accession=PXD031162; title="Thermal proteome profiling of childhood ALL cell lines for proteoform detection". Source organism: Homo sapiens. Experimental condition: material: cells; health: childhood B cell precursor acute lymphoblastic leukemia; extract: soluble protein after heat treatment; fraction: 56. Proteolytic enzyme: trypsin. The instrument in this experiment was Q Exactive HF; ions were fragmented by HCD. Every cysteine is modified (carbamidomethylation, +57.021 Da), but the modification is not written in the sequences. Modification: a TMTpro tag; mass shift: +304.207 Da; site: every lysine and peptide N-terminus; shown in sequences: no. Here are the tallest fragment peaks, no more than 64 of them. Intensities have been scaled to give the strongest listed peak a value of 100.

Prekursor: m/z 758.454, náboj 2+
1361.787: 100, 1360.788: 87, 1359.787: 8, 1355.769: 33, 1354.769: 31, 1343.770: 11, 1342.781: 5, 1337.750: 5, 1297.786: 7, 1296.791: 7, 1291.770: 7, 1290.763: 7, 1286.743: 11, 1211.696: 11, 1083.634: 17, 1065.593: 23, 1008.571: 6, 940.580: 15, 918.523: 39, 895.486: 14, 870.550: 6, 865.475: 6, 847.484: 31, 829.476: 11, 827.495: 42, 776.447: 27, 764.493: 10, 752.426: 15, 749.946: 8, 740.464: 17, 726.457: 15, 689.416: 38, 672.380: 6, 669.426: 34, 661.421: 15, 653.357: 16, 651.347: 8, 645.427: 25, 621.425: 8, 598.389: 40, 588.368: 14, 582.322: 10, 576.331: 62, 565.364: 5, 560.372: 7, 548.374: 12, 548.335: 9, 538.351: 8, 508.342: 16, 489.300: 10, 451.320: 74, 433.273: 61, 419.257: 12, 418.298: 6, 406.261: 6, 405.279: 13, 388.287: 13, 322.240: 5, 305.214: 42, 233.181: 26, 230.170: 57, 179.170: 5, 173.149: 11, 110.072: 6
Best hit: QE[Methyl]ISAAFK
Certainty: probable, 90%
Modifications: methylation on E2; Elemental formula: C57[13C]14H116N12[15N]4O19; Matched intensity: 47%; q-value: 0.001; Protein: Annexin A5 (ANXA5, P08758); Organism: Homo sapiens; Precursor neutral mass: 1514.893 Da; Order taken from the database: none
Peak identities: 451.320 (y(1)), 598.389 (y(2)), 669.426 (y(3)), 740.464 (y(4)), 827.495 (y(5)), 940.580 (y(6)), 1083.634 (y(7)), 433.273 (b(1)), 576.331 (b(2)), 689.416 (b(3)), 776.447 (b(4)), 847.484 (b(5)), 918.523 (b(6)), 1065.593 (b(7)), 829.476 (b(5)-H2O), 405.279 (a(1)), 548.335 (a(2)), 661.421 (a(3)), 749.946 (p-NH3²⁺), 305.214 (tag ion)